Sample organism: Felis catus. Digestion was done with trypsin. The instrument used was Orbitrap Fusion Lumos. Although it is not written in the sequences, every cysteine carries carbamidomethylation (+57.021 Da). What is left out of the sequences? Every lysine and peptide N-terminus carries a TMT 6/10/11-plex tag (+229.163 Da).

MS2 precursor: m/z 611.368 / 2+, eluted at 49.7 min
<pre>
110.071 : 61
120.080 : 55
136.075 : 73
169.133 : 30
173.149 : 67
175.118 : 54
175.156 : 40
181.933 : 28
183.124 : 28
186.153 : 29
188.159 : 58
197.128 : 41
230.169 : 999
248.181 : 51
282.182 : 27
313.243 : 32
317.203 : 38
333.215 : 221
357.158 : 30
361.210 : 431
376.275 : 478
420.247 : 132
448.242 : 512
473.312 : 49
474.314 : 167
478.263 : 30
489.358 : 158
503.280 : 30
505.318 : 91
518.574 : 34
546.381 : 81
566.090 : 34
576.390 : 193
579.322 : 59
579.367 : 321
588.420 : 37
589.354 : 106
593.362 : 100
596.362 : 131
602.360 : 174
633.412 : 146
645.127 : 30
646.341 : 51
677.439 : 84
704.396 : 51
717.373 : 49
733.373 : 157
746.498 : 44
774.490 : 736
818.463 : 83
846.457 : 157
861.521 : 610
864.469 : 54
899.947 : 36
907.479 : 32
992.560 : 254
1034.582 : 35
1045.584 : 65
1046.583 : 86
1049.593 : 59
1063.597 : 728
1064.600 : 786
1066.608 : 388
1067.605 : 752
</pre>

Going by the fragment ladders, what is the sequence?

Precursor m/z = 611.368, charge = 2+, neutral mass = 1220.721 Da.

Beginning at water plus a proton (19.018), read the y ions from the C-terminus:
y1 376.275: +357.257 = K(+229.16)
y2 489.358: +113.083 = L/I
y3 576.390: +87.032 = S
y4 677.439: +101.049 = T
y5 774.490: +97.051 = P
y6 861.521: +87.031 = S
Last y ion to MH+: 360.21 = M with the terminal +229.16

b series read N-terminus first; origin at a proton (1.007):
b1 361.210: +360.203 = M with the terminal +229.16
b2 448.242: +87.032 = S
b4 646.341: +198.099 = possibly P + T (order not shown)
b5 733.373: +87.032 = S
b6 846.457: +113.084 = L/I
Taking water and the last b ion from MH+ leaves 357.26 = K(+229.16)

The peptide in the match is MSPTSLK, at 1220.720 Da by calculation. These steps cannot tell L from I.

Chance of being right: 99%
Fragment matches:
  376.275 y1+ +K
  489.358 y2+ +L
  576.390 y3+ +S
  677.439 y4+ +T
  774.490 y5+ +P
  861.521 y6+ +S
  361.210 b1+ +M
  448.242 b2+ +S
  646.341 b4+ +PT
  733.373 b5+ +S
  846.457 b6+ +L
  333.215 a1+
  420.247 a2+
  818.463 a6+
  602.360 precursor-H2O++
  230.169 cleaved tag